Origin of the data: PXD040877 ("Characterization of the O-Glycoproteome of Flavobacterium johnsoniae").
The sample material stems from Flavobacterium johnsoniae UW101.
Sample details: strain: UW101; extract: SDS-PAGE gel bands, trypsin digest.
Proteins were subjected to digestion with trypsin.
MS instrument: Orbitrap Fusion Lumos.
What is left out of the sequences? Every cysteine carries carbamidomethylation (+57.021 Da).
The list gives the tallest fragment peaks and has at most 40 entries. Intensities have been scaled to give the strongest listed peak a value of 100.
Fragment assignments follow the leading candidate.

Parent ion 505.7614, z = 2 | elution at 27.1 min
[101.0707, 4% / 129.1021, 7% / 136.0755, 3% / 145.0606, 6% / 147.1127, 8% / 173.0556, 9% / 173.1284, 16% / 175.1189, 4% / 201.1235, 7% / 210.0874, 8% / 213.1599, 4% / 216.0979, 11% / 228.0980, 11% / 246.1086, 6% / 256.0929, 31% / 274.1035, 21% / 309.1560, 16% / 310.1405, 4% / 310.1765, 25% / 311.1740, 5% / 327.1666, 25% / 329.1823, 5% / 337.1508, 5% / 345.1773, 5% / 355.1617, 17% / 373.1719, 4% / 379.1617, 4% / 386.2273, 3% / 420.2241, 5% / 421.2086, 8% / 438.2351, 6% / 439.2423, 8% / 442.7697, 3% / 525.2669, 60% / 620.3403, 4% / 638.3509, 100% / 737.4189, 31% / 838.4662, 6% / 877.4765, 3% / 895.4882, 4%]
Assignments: {"101.0707": "immonium Q", "129.1021": "y1-H2O", "136.0755": "immonium Y", "145.0606": "a2", "147.1127": "y1", "173.0556": "b2", "173.1284": "int(TV-CO)", "201.1235": "int(TV)", "213.1599": "int(VI)", "216.0979": "int(SQ)", "246.1086": "a3", "256.0929": "b3-H2O", "274.1035": "b3", "310.1765": "y2", "311.1740": "int(ISQ-H2O)", "329.1823": "int(ISQ)", "345.1773": "a4", "355.1617": "b4-H2O", "373.1719": "b4", "379.1617": "int(SQY)", "420.2241": "y3-H2O", "421.2086": "y3-NH3", "438.2351": "y3", "439.2423": "y8-H2O^2", "525.2669": "y4", "620.3403": "y5-H2O", "638.3509": "y5", "737.4189": "y6", "838.4662": "y7", "877.4765": "y8-H2O", "895.4882": "y8"}
Peptide matches:
  N[+0.9840]GTVISQYK (0.99)
Matched intensity: 85%
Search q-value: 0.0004
Protein match: Cell wall anchor protein (Fjoh_3297, A5FEQ4)
Measured neutral mass: 1009.508 Da